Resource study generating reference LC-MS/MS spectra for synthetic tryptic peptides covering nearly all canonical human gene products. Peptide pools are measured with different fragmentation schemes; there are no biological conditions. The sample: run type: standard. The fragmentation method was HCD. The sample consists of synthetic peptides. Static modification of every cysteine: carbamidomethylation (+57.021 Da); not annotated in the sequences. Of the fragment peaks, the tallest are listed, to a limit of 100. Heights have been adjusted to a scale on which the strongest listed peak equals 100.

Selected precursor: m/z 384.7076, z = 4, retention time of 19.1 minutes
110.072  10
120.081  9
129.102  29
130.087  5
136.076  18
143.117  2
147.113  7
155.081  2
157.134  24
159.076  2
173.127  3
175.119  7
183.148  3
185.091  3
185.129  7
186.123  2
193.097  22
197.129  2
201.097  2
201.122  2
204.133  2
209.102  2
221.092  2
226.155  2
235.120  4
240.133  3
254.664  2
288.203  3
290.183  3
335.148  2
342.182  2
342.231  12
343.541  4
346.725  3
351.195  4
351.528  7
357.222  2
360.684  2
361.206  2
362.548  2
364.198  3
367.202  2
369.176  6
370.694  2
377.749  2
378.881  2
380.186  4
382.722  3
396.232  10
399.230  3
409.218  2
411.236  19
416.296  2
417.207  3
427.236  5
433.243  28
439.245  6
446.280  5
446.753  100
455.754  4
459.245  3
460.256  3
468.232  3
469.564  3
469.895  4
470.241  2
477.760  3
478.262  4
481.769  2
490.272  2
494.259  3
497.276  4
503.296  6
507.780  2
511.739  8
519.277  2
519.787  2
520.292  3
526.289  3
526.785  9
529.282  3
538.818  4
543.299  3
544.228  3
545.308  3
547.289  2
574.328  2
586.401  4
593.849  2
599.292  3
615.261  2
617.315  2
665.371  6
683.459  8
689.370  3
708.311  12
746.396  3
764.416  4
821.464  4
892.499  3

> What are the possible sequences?
  GYETGHHAPGLKLR, probability 0.99

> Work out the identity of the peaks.
  110.072 H immonium
  136.076 Y immonium
  175.119 y1+
  193.097 a2+
  221.092 b2+
  288.203 y2+
  342.231 y6++
  343.541 y9+++
  362.548 y10+++
  377.749 y7++
  396.232 y11+++
  416.296 y3+
  439.245 y12+++
  446.280 y8++
  586.401 y5+
  593.849 y11++
  683.459 y6+